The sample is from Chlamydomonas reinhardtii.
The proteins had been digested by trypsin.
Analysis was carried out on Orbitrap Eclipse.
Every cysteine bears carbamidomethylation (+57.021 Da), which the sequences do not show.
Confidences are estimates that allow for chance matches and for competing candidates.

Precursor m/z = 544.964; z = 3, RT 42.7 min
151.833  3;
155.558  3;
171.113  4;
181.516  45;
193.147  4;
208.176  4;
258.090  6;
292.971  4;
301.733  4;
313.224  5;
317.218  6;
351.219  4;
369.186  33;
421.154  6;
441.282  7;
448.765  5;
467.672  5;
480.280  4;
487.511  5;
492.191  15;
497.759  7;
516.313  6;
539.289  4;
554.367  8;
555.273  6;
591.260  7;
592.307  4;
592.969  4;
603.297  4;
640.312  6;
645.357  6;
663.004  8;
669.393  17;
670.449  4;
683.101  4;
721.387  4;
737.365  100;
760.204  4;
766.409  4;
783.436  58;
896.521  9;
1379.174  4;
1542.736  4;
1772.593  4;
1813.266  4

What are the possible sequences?
KALAGLDNLPCYAVK
Estimated probability: 0.99

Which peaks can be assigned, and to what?
internal GL at 171.113; internal PC at 258.090; b3 at 313.224; y3 at 317.218; y6²⁺ at 369.186; internal PCY at 421.154; b5 at 441.282; b9²⁺ at 448.765; y4 at 480.280; internal PCYA at 492.191; precursor-NH3³⁺ at 539.289; b6 at 554.367; internal PCYAV at 591.260; y5 at 640.312; b7 at 669.393; y6 at 737.365; b8-NH3 at 766.409; b8 at 783.436; b9 at 896.521

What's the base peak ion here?
m/z 737.365 is identified as y6, representing the last 6 residues (PCYAVK), charge 1+.

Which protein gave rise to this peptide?
diaminopimelate decarboxylase (CHLRE_01g050100v5, A8HNC0), residues 104 to 118.

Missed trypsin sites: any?
1 (after K1).